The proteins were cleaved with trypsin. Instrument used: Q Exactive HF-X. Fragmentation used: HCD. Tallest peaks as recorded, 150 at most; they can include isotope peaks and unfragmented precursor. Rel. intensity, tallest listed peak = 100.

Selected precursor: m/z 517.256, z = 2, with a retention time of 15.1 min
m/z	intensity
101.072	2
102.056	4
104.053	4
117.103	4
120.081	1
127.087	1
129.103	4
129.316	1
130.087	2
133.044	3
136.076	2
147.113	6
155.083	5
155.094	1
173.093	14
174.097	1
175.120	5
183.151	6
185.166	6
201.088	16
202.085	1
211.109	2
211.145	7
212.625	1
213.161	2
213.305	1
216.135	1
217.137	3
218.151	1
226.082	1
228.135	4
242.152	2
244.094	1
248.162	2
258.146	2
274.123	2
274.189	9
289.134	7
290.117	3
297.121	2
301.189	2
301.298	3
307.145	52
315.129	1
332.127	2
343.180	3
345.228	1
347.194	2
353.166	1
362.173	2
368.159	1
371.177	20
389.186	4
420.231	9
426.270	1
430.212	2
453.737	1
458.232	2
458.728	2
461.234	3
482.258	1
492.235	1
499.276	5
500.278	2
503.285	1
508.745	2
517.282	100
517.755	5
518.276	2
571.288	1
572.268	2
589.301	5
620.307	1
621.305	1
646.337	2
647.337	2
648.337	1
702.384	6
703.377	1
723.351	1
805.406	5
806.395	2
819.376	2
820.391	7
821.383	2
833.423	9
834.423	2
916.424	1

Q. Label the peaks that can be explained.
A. 147.113 y1 | 218.151 y2 | 347.194 y3 | 461.234 y4 | 589.301 y5 | 702.384 y6 | 833.423 y7 | 201.088 b2 | 332.127 b3 | 129.103 y1-H2O | 130.087 y1-NH3 | 571.288 y5-H2O | 572.268 y5-NH3 | 343.180 y6-NH3²⁺ | 173.093 a2 | 508.745 p-NH3²⁺ | 297.121 int. NEA-H2O | 315.129 int. NEA | 101.072 imm Q | 102.056 imm E | 104.053 imm M | 174.097 a2 isotope | 703.377 y6 isotope | 834.423 y7 isotope

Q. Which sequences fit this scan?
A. AEMLQNEAK
Posterior probability: 99%

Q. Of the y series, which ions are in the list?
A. y1, y2, y3, y4, y5, y6 and y7.

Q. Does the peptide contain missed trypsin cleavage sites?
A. No missed cleavages.

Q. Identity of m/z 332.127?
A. The ion b3 gives the peak at m/z 332.127; it corresponds to the first 3 residues (AEM), charge 1+.